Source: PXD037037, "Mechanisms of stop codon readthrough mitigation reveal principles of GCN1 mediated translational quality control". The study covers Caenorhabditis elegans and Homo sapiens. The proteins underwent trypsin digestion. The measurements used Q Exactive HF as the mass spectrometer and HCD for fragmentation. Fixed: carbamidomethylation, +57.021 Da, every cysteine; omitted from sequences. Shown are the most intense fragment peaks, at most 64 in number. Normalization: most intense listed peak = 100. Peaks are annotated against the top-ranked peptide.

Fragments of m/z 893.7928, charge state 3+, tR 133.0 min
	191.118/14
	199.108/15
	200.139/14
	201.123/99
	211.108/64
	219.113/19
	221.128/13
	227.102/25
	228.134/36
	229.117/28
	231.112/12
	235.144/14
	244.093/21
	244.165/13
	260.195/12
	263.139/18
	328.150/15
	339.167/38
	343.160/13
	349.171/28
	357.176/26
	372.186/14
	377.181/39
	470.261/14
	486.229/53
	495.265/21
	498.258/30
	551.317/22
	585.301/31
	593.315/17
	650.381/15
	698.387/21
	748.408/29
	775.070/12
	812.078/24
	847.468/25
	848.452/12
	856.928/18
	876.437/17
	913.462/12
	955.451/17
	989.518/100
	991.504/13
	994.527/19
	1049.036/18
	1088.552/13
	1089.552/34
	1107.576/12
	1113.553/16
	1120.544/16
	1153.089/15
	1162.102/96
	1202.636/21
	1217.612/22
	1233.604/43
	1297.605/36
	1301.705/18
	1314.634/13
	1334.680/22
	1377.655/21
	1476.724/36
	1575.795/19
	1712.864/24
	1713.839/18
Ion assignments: 199.108 (PE-28 internal); 200.139 (VQ-28 internal); 201.123 (a2); 211.108 (b2-18); 227.102 (PE internal); 228.134 (VQ internal); 229.117 (b2); 328.150 (PET internal); 339.167 (b3-18); 349.171 (y3); 357.176 (b3); 486.229 (y4); 495.265 (y9^2+); 498.258 (PETGI internal); 585.301 (y5); 593.315 (b11-18^2+); 698.387 (y6); 775.070 (y21^3+); 856.928 (y15^2+); 913.462 (y16^2+); 989.518 (y9); 991.504 (b18^2+); 1049.036 (y19^2+); 1088.552 (b20-18^2+); 1113.553 (y20^2+); 1120.544 (y10); 1153.089 (y21-18^2+); 1162.102 (y21^2+); 1217.612 (y22-17^2+); 1377.655 (y12); 1476.724 (y13); 1575.795 (y14); 1712.864 (y15)
Top hit: EVQPETGIIHVVEQMPGHIVHSDK - high, 99%
Calculated monoisotopic mass: 2678.3486 Da | Precursor error: +3.0 ppm | Backbone bonds with an ion: 15 of 23 | From protein: Putative phospholipase B-like 1 (Y37D8A.2, Q9XWV2) | Taxon: Caenorhabditis elegans | Neutral mass: 2678.357 Da | Residues the ladder does not order: E1-V2, T6-I8, E13-Q14, P16-H18, S22-K24